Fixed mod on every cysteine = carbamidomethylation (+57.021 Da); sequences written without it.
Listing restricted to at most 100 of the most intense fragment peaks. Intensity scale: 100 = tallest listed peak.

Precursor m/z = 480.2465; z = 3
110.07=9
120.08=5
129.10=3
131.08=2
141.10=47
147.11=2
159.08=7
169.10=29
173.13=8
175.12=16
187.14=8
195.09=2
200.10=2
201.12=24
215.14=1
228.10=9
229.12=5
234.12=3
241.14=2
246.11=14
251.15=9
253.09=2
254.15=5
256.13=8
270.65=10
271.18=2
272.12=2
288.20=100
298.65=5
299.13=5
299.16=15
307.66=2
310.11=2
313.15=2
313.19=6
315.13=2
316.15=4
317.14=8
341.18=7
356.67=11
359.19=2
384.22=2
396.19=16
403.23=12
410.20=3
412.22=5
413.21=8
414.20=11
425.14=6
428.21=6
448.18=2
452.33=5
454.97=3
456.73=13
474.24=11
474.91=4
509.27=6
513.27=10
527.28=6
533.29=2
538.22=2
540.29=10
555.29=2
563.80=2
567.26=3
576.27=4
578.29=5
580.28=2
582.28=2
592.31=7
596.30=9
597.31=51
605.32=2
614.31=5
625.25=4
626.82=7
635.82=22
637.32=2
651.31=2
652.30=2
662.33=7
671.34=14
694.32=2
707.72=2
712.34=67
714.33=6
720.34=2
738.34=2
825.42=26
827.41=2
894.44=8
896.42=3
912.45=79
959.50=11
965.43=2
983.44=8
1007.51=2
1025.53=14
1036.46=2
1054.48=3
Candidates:
- PASGTISLDGHDIR, 99%
Modifications: none | Theoretical neutral mass: 1437.7212 Da | Precursor mass error: -2.5 ppm | Intensity explained: 84% | Backbone bonds with an ion: 13 of 13 | Protein match: ATP-binding cassette sub-family B member 10, mitochondrial (ABCB10, Q9NRK6) | Location: 546-559 | Protein's organism: Homo sapiens | Measured neutral mass: 1437.718 Da | Residues whose order the peaks leave open: none
Explained peaks: Imm-H (110.07) | int. AS-CO (131.08) | a2 (141.10) | int. AS (159.08) | b2 (169.10) | int. IS-CO (173.13) | y1 (175.12) | int. TI-CO (187.14) | int. GH (195.09) | int. IS (201.12) | int. TI (215.14) | int. SGT-H2O (228.10) | int. LD (229.12) | int. SGT (246.11) | int. HD (253.09) | b3 (256.13) | y4²⁺ (270.65) | y2-NH3 (271.18) | y2 (288.20) | y5²⁺ (299.16) | int. DGH (310.11) | b4 (313.15) | int. SLD (316.15) | int. ASGT (317.14) | y6²⁺ (356.67) | int. SGTI (359.19) | b5-H2O (396.19) | y3 (403.23) | y7²⁺ (413.21) | b5 (414.20) | int. DGHD (425.14) | y8²⁺ (456.73) | precursor-H2O³⁺ (474.24) | b6-H2O (509.27) | y9²⁺ (513.27) | b6 (527.28) | y4 (540.29) | y10²⁺ (563.80) | b12-H2O²⁺ (567.26) | b12²⁺ (576.27) | y5-NH3 (580.28) | y11²⁺ (592.31) | b7-H2O (596.30) | y5 (597.31) | b7 (614.31) | y12-H2O²⁺ (626.82) | y12²⁺ (635.82) | y13-H2O²⁺ (662.33) | y13²⁺ (671.34) | y6-H2O (694.32) | y6 (712.34) | y7 (825.42) | y8-H2O (894.44) | y8 (912.45) | y9 (1025.53)

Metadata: The biological source of the sample is Homo sapiens. Ions fragmented via HCD.